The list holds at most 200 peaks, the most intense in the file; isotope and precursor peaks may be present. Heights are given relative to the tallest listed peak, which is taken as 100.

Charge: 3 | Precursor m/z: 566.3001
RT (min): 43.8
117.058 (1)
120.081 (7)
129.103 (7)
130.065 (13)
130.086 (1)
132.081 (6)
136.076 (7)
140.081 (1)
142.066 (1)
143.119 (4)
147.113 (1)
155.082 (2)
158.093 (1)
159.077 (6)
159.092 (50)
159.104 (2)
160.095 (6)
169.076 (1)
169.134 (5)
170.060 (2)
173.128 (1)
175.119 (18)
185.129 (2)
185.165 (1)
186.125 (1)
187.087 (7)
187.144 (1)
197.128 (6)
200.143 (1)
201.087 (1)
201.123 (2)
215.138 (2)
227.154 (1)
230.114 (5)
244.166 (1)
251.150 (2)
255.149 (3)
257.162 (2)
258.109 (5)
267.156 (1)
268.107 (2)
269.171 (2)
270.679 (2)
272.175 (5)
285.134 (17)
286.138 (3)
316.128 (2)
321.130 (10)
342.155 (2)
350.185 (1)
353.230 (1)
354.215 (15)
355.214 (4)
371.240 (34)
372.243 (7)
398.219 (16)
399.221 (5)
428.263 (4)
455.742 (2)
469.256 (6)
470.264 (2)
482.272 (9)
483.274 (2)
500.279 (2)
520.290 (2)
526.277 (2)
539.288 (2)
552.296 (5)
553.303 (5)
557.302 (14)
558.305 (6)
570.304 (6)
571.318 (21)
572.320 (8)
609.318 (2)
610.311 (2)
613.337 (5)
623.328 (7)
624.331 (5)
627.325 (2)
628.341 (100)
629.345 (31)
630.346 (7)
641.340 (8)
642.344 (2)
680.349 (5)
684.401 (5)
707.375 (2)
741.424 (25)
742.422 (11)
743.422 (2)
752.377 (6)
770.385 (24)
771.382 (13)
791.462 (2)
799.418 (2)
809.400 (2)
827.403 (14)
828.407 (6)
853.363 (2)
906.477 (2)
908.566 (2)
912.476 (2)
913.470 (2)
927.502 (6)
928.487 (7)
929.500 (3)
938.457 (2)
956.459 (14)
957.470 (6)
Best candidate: FHLATAEWIAE(+57.02)PVR
Confidence: more likely than not, 75%
Other contenders: -
Measured neutral mass: 1695.878 Da
Peak identities:
628.341,y5+
159.092,immonium W
371.240,y3+
629.345,y5+ iso1
741.424,y6+
770.385,b7+
175.119,y1+
285.134,b2+
398.219,b3+
354.215,y3-NH3+
557.302,y4+
956.459,b8+
771.382,b7+ iso1
742.422,y6+ iso1
641.340,b6+
372.243,y3+ iso1
630.346,y5+ iso2
623.328,b6-H2O+
120.081,immonium F
927.502,y7+
160.095,immonium W iso1
469.256,b4+
752.377,b7-H2O+
558.305,y4+ iso1
570.304,b5+
957.470,b8+ iso1
197.128,int PV
169.134,int PV-CO
624.331,b6-H2O+ iso1
399.221,b3+ iso1
552.296,b5-H2O+
258.109,int AE(+57.02)
230.114,int AE(+57.02)-CO
355.214,y3-NH3+ iso1
286.138,b2+ iso1
455.742,y7-NH3++
526.277,b9-H2O++
938.457,b8-H2O+
743.422,y6+ iso2
470.264,b4+ iso1
185.129,int LA
316.128,int EW
251.150,int HL
642.344,b6+ iso1
257.162,y2-NH3+
539.288,y4-H2O+
186.125,y3++
201.087,int AE
353.230,y3-H2O+
158.093,y1-NH3+

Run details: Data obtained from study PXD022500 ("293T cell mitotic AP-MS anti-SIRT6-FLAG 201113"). Source organism: Homo sapiens. Sample details: strain: HEK293T; material: cells; treatment: paclitaxel (mitotic arrest); time: mitosis; medium: DMEM with 10% fetal bovine serum; extract: anti-FLAG immunoprecipitation, in-gel digest. The proteins had been digested by trypsin. For these measurements the instrument was Q Exactive HF and fragmentation was done by HCD.